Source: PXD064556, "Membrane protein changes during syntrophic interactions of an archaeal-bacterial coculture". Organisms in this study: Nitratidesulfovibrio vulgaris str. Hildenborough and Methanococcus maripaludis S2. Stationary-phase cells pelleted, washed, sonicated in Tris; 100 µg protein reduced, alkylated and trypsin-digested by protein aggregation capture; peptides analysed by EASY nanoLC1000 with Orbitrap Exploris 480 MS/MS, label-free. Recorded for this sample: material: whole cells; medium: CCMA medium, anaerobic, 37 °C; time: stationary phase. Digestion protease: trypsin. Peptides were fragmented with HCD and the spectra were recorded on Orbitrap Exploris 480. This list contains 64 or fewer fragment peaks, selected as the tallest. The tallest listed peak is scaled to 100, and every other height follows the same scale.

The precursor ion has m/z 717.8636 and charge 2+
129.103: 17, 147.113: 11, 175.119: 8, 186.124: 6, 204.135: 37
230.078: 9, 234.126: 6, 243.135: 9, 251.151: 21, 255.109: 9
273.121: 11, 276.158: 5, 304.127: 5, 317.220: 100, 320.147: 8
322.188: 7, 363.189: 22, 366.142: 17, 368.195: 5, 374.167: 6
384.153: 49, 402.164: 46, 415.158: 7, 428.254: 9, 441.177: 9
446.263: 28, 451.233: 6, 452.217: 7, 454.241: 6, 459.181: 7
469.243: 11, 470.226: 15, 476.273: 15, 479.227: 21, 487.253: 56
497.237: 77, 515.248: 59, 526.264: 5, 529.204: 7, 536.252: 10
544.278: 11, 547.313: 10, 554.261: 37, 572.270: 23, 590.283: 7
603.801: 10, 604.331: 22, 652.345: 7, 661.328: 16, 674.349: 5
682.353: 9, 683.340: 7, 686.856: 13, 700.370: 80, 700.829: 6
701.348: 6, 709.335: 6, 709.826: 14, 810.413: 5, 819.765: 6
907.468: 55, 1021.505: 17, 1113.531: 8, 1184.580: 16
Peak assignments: {"147.113": "y1 +K", "1113.531": "y10", "1184.580": "y11 +A", "661.328": "y12^2 +H", "251.151": "b2 +LH", "322.188": "b3 +A", "129.103": "y1-H2O", "554.261": "b11-H2O^2", "709.335": "parent-NH3^2"}
Assignment: LHAGGKFDNNAYK, 0.90
Molecular formula: C64H95N19O19; Calculated monoisotopic mass: 1433.7052 Da; Precursor mass error: +5.2 ppm; Matched intensity: 12%; Bonds covered: 4 of 12; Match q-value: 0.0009; Protein's organism: Nitratidesulfovibrio vulgaris; Precursor neutral mass: 1433.713 Da; Order taken from the database: G4-Y12